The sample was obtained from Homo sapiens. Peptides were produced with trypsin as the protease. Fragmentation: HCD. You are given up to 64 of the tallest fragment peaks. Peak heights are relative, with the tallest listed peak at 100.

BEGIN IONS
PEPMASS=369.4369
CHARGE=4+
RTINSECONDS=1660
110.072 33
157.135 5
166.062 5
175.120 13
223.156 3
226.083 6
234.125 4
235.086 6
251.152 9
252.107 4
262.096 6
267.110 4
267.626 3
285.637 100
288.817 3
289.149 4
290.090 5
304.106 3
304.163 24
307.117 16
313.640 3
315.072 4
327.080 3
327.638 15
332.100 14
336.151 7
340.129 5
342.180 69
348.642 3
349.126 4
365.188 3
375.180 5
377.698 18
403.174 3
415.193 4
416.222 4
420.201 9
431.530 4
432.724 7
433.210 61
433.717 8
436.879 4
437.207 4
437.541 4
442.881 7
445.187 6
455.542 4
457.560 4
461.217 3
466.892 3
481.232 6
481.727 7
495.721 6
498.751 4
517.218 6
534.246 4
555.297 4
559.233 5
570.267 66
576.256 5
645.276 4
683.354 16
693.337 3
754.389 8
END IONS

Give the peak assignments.
| m/z | ion |
|---|---|
| 110.072 | immonium H |
| 175.120 | y1 |
| 223.156 | internal HL-CO |
| 251.152 | internal HL |
| 267.110 | internal HE |
| 285.637 | y4^2 |
| 304.163 | y2 |
| 342.180 | y5^2 |
| 349.126 | b3-NH3 |
| 377.698 | y6^2 |
| 415.193 | y3-H2O |
| 432.724 | y7-H2O^2 |
| 433.210 | y3 |
| 498.751 | y8^2 |
| 555.297 | y9^2 |
| 570.267 | y4 |
| 576.256 | b5-NH3 |
| 683.354 | y5 |
| 754.389 | y6 |

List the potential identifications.
NNHLNQAIHEER, probability 0.99